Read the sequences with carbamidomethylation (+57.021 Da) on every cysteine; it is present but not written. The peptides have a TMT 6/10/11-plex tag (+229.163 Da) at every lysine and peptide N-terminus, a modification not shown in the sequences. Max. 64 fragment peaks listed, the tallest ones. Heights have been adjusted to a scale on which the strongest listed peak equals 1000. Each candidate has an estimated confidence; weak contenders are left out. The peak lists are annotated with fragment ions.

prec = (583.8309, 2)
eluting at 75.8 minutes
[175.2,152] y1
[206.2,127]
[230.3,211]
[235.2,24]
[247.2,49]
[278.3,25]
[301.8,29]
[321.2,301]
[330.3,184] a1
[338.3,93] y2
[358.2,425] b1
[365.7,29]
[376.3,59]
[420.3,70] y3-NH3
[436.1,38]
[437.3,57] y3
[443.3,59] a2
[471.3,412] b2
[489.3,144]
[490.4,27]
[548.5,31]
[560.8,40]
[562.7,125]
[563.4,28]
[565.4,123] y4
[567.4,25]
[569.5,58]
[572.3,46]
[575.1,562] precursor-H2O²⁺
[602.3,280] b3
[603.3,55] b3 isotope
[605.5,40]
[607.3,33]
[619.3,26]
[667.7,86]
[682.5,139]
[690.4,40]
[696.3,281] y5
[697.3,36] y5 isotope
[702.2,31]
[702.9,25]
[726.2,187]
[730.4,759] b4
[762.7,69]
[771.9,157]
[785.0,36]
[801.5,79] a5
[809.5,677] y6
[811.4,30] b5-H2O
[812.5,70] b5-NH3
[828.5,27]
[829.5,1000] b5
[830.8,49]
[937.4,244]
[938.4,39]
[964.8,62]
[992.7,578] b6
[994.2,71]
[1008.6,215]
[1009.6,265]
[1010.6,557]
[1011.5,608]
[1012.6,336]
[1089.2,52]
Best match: QLMQVYR [very high, 99%]
Modifications: only the fixed ones; Formula: C49[13C]4H88N13[15N]O13S; Matched intensity: 55%; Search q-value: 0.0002; Organism: Paratrimastix pyriformis; Precursor neutral mass: 1165.647 Da; Residues whose order the peaks leave open: none

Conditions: This one is from Paratrimastix pyriformis. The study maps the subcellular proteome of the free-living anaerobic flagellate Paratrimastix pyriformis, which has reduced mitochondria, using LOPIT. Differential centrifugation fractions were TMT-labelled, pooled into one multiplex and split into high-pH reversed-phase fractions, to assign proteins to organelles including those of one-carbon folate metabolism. Conditions of this sample: material: cells; tmt channels: differential centrifugation subcellular fractions (LOPIT). The peptides come from proteins digested with trypsin. The measurements used Orbitrap Fusion as the mass spectrometer and CID for fragmentation. Fragment m/z values are accurate only to about 0.5.